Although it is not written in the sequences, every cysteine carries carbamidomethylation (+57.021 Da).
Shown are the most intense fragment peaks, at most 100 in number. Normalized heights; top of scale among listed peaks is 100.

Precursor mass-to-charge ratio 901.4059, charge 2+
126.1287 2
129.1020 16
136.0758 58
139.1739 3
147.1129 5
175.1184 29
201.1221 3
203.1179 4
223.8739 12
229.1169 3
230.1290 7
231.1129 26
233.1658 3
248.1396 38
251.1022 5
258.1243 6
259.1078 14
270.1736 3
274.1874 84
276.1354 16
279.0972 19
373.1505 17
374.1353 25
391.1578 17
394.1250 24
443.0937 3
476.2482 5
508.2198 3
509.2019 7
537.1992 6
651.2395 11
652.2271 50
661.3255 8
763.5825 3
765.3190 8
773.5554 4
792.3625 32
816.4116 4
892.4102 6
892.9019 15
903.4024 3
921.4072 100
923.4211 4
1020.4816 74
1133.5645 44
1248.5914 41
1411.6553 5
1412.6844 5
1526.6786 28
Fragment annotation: 175.1184 -> y1 +R, 274.1874 -> y2 +V, 476.2482 -> y4 +SD, 661.3255 -> y6 +NA, 792.3625 -> y7 +M, 921.4072 -> y8 +E, 1020.4816 -> y9 +V, 1133.5645 -> y10 +L, 1248.5914 -> y11 +D, 1411.6553 -> y12 +Y, 1526.6786 -> y13 +D, 276.1354 -> b2 +QF, 391.1578 -> b3 +D, 903.4024 -> y8-18, 258.1243 -> b2-18, 259.1078 -> b2-17, 373.1505 -> b3-18, 374.1353 -> b3-17, 537.1992 -> b4-17, 651.2395 -> b5-18, 652.2271 -> b5-17, 765.3190 -> b6-17, 248.1396 -> a2, 892.4102 -> p-18^2+, 892.9019 -> p-17^2+, 201.1221 -> int. DL-28, 229.1169 -> int. DL, 251.1022 -> int. DY-28, 279.0972 -> int. DY, 394.1250 -> int. DYD, 136.0758 -> imm Y
Potential peptides:
1. QFDYDLVEMNASDVR	99%
Elemental formula: C77H116N20O28S
Calculated monoisotopic mass: 1800.7989 Da
Error: -0.9 ppm
Cleavages seen: 11 of 14
Source protein: Replication factor C large subunit (rfcL, A0A060HPX5)
Organism: Nitrososphaera viennensis
Residues whose order the peaks leave open: Q1-F2, N10-A11, S12-D13

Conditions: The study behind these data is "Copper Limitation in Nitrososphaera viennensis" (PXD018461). Sample organism: Nitrososphaera viennensis EN76. Experimental condition: strain: EN76; material: cells; treatment: copper limitation (TETA chelator); time: 13 days; extract: TRIzol protein extract. The sample was digested using trypsin. Spectra from Q Exactive Plus. Fragment peaks have been charge-reduced to 1+ wherever their charge could be determined.